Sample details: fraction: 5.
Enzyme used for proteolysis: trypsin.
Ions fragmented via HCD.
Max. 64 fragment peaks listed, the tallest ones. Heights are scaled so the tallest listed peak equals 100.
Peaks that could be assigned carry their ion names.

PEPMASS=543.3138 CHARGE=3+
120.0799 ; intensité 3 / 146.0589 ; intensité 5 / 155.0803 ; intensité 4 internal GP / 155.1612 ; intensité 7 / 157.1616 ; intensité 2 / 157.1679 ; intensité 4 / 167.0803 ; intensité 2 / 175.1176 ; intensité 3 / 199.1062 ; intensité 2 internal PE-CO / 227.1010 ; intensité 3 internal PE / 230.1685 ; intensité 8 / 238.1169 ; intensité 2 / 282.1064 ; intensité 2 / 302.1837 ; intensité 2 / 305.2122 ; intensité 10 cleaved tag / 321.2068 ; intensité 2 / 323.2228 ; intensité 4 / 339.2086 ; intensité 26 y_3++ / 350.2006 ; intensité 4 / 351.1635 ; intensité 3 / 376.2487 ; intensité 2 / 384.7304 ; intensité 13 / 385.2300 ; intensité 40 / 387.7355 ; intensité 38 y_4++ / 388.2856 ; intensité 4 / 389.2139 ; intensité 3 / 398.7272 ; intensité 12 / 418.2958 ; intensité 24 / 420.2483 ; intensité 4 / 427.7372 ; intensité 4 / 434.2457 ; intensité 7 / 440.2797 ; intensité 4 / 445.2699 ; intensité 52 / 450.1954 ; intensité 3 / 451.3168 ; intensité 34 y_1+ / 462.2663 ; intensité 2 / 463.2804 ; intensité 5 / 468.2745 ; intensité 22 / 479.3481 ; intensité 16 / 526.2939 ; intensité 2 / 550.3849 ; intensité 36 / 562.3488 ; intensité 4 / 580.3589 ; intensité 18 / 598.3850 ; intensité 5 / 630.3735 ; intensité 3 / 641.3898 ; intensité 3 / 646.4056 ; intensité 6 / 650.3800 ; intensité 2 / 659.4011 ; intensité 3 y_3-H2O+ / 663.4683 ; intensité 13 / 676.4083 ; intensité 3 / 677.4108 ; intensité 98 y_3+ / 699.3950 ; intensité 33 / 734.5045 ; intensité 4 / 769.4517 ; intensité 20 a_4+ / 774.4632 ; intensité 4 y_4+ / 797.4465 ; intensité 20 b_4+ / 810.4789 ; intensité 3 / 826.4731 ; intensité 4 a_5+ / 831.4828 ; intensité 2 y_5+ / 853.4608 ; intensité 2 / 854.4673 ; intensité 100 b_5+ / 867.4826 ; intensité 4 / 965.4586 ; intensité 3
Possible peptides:
1. [TMTpro]-VS[Phospho]LLGPEPK[TMTpro] | 70%
Precursor neutral mass: 1626.920 Da